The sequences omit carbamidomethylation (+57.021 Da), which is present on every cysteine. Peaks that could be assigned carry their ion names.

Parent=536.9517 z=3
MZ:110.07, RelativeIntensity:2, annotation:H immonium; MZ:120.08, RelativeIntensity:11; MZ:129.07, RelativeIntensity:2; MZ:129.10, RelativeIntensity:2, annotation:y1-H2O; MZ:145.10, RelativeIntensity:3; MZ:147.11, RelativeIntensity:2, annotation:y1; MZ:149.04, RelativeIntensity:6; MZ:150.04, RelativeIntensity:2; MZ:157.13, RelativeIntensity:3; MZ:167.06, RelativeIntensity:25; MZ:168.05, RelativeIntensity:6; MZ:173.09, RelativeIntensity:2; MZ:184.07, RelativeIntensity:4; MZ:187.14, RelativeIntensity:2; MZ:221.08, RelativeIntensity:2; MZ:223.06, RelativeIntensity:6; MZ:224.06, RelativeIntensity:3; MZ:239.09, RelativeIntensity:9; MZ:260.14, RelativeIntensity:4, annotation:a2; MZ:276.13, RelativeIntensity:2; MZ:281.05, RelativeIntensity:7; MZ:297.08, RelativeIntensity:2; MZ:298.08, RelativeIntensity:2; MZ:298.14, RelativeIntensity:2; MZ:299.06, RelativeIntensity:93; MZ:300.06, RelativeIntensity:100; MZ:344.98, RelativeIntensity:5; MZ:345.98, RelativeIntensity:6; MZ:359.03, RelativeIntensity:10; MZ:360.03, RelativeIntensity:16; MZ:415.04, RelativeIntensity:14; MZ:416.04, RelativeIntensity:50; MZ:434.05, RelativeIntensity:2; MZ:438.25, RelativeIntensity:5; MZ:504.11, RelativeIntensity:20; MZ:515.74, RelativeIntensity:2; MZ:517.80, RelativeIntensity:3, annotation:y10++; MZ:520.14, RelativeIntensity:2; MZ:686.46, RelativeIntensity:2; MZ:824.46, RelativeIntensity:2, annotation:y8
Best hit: TWDTAPLDALGHLAK (confidence 60%) / something unlisted (confidence 40%)
Precursor neutral mass: 1607.833 Da

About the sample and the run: Biological source: Phaffia rhodozyma. Sample details: strain: CBS 6938; genotype: wild type; material: cells; time: 12 h culture; extract: K-ε-GG ubiquitin remnant peptide enrichment. The protein sample was treated with trypsin for digestion. The peptide ions were fragmented by HCD; the mass spectrometer was Q Exactive HF-X.